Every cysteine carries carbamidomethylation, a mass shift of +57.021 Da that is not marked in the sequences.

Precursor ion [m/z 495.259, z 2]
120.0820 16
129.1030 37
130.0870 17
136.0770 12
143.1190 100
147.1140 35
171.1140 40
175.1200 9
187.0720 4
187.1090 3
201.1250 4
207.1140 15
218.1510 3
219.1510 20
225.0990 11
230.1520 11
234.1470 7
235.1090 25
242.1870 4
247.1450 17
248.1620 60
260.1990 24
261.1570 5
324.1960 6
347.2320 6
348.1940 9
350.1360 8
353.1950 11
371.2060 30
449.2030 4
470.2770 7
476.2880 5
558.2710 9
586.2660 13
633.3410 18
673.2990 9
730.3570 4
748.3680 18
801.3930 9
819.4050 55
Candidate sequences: {"AVADYVHSK": "99%"}
Chemical formula: C44H68N12O14; Monoisotopic mass: 988.4978 Da; Share of listed intensity explained: 61%; Neutral mass: 988.503 Da; Stretches of unproven order: A1-V2
Marked peaks:
143.1190  a2
819.4050  y7
171.1140  b2
129.1030  y1-H2O
147.1140  y1
371.2060  y3
748.3680  y6
633.3410  y5
130.0870  y1-NH3
136.0770  imm Y
225.0990  internal HS
353.1950  y3-H2O
801.3930  y7-H2O
350.1360  internal ADY
234.1470  y2
470.2770  y4
730.3570  y6-H2O
187.0720  internal AD
449.2030  internal VADY

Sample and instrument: The sample was sourced from Arabidopsis thaliana. Recorded for this sample: strain: Col-0; genotype: wild type; material: seedlings (cotyledons); treatment: lincomycin; time: 6 days after sowing; extract: soluble protein fraction. enzyme=trypsin. Instrument = Q Exactive.